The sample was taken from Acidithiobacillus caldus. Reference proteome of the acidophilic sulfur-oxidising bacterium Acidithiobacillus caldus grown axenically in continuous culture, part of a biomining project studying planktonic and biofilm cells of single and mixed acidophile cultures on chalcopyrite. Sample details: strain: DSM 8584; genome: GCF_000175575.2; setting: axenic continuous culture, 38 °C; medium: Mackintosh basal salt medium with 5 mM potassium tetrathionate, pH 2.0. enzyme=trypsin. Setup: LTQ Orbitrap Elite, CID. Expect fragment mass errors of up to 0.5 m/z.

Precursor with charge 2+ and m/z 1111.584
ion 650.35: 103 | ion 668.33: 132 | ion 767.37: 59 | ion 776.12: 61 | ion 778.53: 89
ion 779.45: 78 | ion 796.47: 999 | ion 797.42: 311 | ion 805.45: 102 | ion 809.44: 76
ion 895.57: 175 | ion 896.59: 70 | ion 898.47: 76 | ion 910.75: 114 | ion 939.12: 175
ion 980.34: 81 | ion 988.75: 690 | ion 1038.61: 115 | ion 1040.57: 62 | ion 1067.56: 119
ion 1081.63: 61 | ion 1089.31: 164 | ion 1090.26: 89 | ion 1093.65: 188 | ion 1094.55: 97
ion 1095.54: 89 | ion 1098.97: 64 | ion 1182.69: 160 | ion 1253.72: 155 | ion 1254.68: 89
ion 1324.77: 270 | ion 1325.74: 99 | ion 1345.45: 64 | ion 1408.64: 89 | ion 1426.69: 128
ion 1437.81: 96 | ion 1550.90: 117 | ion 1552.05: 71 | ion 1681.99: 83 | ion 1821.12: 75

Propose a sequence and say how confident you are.
- MDVGPGDLIAASAEVPPALRDK [0.99]

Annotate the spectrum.
- b8-H2O+, 767.37
- y15++, 776.12
- y7-H2O+, 778.53
- y7+, 796.47
- y7+ isotope, 797.42
- y8+, 895.57
- y8+ isotope, 896.59
- b9+, 898.47
- y18++, 910.75
- y19++, 939.12
- y20++, 988.75
- b21++, 1038.61
- b11+, 1040.57
- y11+, 1182.69
- y12+, 1253.72
- y12+ isotope, 1254.68
- y13+, 1324.77
- y13+ isotope, 1325.74
- b15-H2O+, 1408.64
- b15+, 1426.69
- y14+, 1437.81
- y15+, 1550.90
- y15+ isotope, 1552.05

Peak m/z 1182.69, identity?
For m/z 1182.69, the assignment is y11+: the last 11 residues (SAEVPPALRDK), charge 1+.

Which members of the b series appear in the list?
b9, b11, b15 and b21.